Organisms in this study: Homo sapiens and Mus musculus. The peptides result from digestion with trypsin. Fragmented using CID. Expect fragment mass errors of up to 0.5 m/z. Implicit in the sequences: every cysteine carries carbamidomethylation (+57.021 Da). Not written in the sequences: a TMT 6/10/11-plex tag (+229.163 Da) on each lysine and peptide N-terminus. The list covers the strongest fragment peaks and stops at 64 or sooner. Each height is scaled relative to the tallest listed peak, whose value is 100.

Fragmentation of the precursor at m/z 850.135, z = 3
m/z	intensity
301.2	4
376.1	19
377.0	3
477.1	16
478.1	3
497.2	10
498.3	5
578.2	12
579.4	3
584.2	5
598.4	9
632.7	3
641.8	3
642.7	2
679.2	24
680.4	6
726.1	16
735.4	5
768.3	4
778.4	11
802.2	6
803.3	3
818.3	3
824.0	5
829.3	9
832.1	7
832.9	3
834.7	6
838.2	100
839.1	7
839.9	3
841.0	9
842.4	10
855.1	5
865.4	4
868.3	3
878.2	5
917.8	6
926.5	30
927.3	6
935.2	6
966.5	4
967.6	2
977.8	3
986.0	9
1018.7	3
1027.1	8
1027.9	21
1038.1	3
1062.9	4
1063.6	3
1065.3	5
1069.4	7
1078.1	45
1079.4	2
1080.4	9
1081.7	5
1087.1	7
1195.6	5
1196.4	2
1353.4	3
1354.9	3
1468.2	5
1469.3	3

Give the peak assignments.
y1+ at 376.1; y2+ at 477.1; y3+ at 578.2; y4+ at 679.2; y5+ at 778.4; y6+ at 865.4; y7+ at 966.5; y8+ at 1080.4; b3+ at 497.2; b4+ at 584.2; b6+ at 768.3; b11+ at 1195.6; b11++ at 598.4; b12++ at 641.8; b16++ at 842.4; b19++ at 986.0; b21++ at 1087.1; b12-H2O++ at 632.7; b18-H2O++ at 926.5; b21-H2O++ at 1078.1; b20-H2O++ or b20-NH3++ at 1027.9; y1+ M+1 at 377.0; y2+ M+1 at 478.1; y3+ M+1 at 579.4; y4+ M+1 at 680.4; y7+ M+1 at 967.6; b11+ M+1 at 1196.4

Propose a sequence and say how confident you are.
1) APVSPSSPSGVSSVNTSVTTTK 0.99

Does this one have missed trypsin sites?
None.